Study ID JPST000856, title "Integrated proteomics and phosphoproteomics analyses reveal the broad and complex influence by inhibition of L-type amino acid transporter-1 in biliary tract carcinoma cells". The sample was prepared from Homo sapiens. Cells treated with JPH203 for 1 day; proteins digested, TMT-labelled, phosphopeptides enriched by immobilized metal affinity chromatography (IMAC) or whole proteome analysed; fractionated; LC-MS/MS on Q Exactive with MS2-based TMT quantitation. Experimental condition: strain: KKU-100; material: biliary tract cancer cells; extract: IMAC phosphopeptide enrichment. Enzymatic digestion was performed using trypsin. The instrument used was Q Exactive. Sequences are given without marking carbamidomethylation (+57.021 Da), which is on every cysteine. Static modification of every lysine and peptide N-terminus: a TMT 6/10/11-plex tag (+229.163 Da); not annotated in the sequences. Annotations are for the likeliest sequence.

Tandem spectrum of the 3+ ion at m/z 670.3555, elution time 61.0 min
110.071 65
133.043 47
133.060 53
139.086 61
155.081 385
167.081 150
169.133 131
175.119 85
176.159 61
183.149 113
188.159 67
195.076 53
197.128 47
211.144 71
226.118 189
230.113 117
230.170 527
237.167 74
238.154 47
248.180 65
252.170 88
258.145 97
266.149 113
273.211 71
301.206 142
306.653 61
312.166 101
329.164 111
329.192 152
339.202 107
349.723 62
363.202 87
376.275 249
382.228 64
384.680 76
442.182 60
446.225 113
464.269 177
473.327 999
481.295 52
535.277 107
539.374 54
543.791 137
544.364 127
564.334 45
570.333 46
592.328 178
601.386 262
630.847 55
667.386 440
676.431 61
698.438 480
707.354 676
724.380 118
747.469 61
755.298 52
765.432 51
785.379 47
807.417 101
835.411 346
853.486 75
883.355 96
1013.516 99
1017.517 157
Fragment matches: y2 (473.33) | b4 (707.35) | cleaved tag (230.17) | y5 (698.44) | internal-PG (155.08) | b5 (835.41) | y4 (601.39) | y1 (376.28) | internal-PGA (226.12) | b3 (592.33) | b2 (464.27) | b7-98 (1017.52) | b1 (301.21) | internal-PV-28 (169.13) | y3 (544.36) | a5 (807.42) | y2^2 (237.17) | a1 (273.21) | y5^2 (349.72) | internal-PV (197.13) | a3 (564.33)
Rank 1: AYQDQIS(+79.97)PVPGAPK 99%
Modified residues: phosphorylation on S7
Formula: C82[13C]8H144N19[15N]2O28P
Error: +0.5 ppm
Share of listed intensity explained: 59%
Bonds covered: 10 of 13
Residues the ladder does not order: I6-V9